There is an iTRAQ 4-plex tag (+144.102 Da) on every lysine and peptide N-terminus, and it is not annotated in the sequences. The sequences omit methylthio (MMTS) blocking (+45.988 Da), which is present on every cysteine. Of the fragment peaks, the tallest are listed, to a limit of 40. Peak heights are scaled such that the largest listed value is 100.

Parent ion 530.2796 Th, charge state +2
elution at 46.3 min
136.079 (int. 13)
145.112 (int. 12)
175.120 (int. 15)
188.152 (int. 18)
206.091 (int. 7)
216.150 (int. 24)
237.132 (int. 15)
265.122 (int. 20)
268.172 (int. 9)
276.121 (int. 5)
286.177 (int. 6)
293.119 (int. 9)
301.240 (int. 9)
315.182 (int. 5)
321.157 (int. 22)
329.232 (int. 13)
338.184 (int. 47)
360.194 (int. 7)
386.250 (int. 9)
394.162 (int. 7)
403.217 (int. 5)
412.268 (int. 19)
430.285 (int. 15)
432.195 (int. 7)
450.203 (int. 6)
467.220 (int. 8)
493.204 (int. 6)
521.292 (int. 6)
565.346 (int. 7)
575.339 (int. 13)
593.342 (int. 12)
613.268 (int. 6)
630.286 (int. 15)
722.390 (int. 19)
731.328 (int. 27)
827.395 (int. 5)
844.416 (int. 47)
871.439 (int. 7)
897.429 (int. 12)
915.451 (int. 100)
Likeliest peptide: ALTYEYR 99%
PTMs: only the fixed ones; Elemental formula: C46[13C]3H74N11[15N]O14; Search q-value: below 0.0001; Order taken from the database: none
Assigned peaks:
175.120: y1
188.152: a1
216.150: b1
265.122: int. TY
301.240: a2
321.157: y2-NH3
329.232: b2
338.184: y2
394.162: int. TYE
412.268: b3-H2O
430.285: b3
450.203: y3-NH3
467.220: y3
565.346: a4
575.339: b4-H2O
593.342: b4
613.268: y4-NH3
630.286: y4
722.390: b5
731.328: y5
827.395: y6-NH3
844.416: y6

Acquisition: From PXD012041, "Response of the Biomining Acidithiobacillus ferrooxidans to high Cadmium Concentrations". Source organism: Acidithiobacillus ferrooxidans ATCC 53993. Sample conditions: strain: ATCC 53993; material: cells; itraq mix: control (114), adapted to 100 mM CdSO4 (115), 60 min shock in 75 mM CdSO4 (116). Protease used: trypsin. The instrument was TripleTOF 5600.